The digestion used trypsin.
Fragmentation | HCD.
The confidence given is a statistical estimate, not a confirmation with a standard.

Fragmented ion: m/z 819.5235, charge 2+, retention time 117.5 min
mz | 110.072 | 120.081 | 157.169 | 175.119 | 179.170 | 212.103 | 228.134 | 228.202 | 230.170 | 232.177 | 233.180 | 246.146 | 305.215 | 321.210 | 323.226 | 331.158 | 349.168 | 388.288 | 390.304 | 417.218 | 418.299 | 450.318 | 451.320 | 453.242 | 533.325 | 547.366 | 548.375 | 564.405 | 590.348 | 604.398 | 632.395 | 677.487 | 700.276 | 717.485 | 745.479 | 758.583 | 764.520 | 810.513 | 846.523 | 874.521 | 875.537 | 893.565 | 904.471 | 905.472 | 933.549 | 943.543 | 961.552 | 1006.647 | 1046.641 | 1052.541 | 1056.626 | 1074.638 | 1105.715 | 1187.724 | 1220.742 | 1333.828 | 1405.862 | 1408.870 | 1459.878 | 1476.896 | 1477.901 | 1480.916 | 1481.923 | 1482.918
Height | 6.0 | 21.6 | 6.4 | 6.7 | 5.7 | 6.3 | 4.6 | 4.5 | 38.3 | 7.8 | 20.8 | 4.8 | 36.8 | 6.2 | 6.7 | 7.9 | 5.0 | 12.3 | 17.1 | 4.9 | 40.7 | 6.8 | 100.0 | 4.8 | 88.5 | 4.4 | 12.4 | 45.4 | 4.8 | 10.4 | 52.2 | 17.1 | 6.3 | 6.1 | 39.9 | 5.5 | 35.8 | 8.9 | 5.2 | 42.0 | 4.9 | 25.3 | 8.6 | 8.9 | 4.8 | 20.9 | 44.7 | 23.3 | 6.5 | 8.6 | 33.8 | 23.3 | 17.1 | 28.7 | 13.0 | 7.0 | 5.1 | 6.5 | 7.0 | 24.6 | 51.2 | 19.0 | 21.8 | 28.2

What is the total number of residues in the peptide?
Residue count: 9.

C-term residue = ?
Lysine, written K.

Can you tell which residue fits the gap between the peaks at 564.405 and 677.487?
The match is leucine or isoleucine (L/I): gap 113.082, residue mass 113.084.

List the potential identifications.
(tmtpro)-LDVLESLIK(tmtpro)
Probability correct: 99%

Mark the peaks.
cleaved tag 305.215, a1 390.304, b1 418.299, y1 451.320, b2 533.325, y2 564.405, a3 604.398, b3 632.395, y3 677.487, a4 717.485, b4 745.479, y4 764.520, prec-H2O^2 810.513, a5 846.523, b5 874.521, y5 893.565, b6-H2O 943.543, b6 961.552, y6 1006.647, a7 1046.641, b7-H2O 1056.626, b7 1074.638, y7 1105.715, b8 1187.724, y8 1220.742

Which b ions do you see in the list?
b1, b2, b3, b4, b5, b6, b7 and b8.

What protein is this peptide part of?
Dystonin (DST, Q03001, Homo sapiens), residues 4879 to 4887.

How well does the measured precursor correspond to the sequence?
Error in ppm: +3.9 (calculated m/z 819.5203).